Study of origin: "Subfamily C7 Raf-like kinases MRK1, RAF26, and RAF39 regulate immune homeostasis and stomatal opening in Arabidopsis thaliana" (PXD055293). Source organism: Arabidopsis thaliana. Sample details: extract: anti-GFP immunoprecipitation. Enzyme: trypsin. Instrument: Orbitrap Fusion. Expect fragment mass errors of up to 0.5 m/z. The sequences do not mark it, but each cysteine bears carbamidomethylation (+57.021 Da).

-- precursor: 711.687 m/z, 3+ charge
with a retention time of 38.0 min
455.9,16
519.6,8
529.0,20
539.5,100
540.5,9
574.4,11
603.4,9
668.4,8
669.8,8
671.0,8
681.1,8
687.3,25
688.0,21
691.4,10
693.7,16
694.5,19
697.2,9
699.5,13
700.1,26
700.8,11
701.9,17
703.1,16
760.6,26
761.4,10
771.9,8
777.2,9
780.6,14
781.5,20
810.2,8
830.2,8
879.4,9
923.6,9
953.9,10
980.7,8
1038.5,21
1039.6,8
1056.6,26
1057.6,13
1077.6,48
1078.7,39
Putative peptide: EVMRGPEEQPGYWVVTGAK (90%)
Modifications: none
Formula: C95H145N25O29S
Calculated mass: 2132.0361 Da
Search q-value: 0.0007
Annotation:
y_10++: 539.5
y_10: 1077.6
y_10 isotope: 1078.7
b_9: 1056.6
y_7: 760.6
b_12++: 687.3
b_9++: 529.0
b_13++: 780.6
b_9 isotope: 1057.6
y_6: 574.4
y_7 isotope: 761.4
y_8: 923.6
y_11++: 603.4
y_9: 980.7
b_14++: 830.2